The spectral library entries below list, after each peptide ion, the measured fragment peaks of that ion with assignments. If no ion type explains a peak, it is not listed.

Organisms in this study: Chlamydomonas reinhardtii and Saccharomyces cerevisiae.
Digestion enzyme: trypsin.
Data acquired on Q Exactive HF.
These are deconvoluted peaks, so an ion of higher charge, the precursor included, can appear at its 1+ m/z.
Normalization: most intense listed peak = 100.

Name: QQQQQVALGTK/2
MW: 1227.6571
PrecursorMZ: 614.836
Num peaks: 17
86.097 69 imm L/I
101.071 20 a(1)
129.102 100 y(1)-H2O
130.087 28 y(1)-NH3
147.113 47 y(1)
239.115 15 b(2)-H2O
240.099 47 b(2)-NH3
248.161 12 y(2)
257.125 29 b(2)
305.182 36 y(3)
368.157 21 b(3)-NH3
418.266 28 y(4)
489.302 52 y(5)
588.369 24 y(6)
699.403 11 y(7)-NH3
716.428 14 y(7)
793.394 18 b(7)-H2O
Confidence: 99%

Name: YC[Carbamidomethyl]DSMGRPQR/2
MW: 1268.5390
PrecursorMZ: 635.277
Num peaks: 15
112.086 2 imm R-NH3
136.076 9 imm Y
175.119 10 y(1)
324.100 2 b(2)
400.232 5 y(3)
473.733 2 y(8)²⁺
553.742 1 y(9)²⁺
596.322 2 y(5)-NH3
626.271 2 p-H2O²⁺
727.360 1 y(6)-NH3
814.396 1 y(7)-NH3
831.422 18 y(7)
929.421 5 y(8)-NH3
1089.451 2 y(9)-NH3
1269.541 100 p
Confidence: 99%

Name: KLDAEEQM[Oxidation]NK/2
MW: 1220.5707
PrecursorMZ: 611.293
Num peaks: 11
101.108 8 a(1)
129.102 100 y(1)-H2O
147.114 11 y(1)
224.178 8 b(2)-H2O
242.185 8 b(2)
261.156 7 y(2)
408.190 14 y(3)
547.255 11 y(9)²⁺
579.293 8 p-CH4SO²⁺
916.396 12 y(8)-CH4SO
980.401 15 y(8)
Confidence: 99%